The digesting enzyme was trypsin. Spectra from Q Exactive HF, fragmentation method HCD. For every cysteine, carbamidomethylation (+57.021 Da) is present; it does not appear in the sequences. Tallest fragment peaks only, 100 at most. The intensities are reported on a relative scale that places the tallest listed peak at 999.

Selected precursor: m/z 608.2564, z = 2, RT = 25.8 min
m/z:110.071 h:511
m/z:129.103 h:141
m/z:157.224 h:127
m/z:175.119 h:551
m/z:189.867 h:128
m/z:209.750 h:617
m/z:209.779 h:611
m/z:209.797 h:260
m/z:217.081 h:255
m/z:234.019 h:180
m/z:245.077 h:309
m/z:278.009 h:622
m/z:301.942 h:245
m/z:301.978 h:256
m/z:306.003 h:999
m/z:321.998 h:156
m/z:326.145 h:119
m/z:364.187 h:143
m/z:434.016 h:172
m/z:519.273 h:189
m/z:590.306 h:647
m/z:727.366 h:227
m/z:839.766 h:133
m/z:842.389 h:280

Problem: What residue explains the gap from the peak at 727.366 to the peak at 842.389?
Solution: The residue mass of aspartate (D) is 115.027, which matches the gap of 115.023.

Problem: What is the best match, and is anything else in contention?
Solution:
#1 DEEDHACAIR [99%]

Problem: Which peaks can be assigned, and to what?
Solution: imm H 110.07 | y1 175.12 | a2 217.08 | b2 245.08 | y6^2+ 364.19 | y4 519.27 | y5 590.31 | y6 727.37 | y7 842.39

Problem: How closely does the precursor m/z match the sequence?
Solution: The deviation from the calculated m/z of 608.2566 is -0.3 ppm.

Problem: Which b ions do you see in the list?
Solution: b2.